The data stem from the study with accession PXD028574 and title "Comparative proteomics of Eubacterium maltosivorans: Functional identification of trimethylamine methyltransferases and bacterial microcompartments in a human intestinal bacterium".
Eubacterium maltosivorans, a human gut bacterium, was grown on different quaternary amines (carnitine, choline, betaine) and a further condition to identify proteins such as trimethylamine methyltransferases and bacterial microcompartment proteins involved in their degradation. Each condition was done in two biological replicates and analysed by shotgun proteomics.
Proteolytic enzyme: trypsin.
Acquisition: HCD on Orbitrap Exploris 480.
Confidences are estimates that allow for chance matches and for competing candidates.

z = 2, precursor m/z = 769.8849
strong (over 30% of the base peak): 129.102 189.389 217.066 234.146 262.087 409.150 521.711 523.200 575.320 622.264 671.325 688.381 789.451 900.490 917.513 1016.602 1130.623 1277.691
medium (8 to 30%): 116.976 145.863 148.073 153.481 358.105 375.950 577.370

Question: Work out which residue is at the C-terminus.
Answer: Lysine, i.e. K.

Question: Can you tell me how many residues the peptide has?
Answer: 13 residues in total.

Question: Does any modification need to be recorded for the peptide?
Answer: Yes. The peptide carries the following: oxidation on M1.

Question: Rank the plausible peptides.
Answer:
  M[Oxidation]NFNVQTLNNISK (confidence 99%)

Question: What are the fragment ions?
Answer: 129.102 y1-H2O, 234.146 y2, 262.087 b2, 523.200 b4, 575.320 y5, 622.264 b5, 789.451 y7, 900.490 y8-NH3, 917.513 y8, 1130.623 y10, 1277.691 y11